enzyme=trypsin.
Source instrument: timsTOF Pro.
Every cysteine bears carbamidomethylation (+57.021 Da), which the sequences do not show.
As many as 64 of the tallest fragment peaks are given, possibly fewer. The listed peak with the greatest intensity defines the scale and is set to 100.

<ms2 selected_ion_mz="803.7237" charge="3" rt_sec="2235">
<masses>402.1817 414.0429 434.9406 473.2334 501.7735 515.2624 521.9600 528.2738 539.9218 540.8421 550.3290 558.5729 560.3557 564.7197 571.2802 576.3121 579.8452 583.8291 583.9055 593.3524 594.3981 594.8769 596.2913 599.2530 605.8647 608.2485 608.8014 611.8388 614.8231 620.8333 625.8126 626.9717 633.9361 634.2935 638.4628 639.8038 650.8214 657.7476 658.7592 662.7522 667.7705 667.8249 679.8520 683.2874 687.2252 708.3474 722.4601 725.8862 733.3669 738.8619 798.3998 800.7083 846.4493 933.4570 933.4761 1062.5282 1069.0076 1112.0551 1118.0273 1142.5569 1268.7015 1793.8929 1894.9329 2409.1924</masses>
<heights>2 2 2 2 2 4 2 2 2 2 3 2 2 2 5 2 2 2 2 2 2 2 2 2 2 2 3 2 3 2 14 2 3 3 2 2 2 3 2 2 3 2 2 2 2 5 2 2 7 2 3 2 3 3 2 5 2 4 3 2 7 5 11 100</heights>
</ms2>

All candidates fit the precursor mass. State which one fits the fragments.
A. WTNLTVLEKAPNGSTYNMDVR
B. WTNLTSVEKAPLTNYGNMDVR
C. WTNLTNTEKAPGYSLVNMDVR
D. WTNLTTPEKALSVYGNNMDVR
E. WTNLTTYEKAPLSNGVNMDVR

C: WTNLTNTEKAPGYSLVNMDVR. The counts of b and y ions that match are 7 for A, 7 for B, 12 for C, 8 for D and 8 for E.

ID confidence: high, 90%
Assigned peaks:
y5	634.2935
y6	733.3669
y7	846.4493
y8	933.4761
y11 2+	625.8126
y16	1793.8929
y17	1894.9329
y20 2+	1112.0551
b3	402.1817
b4	515.2624
b13 2+	738.8619
b20 2+	1118.0273
b10-NH3	1142.5569
b10-H2O 2+	571.2802
parent	2409.1924
int. NTEK	473.2334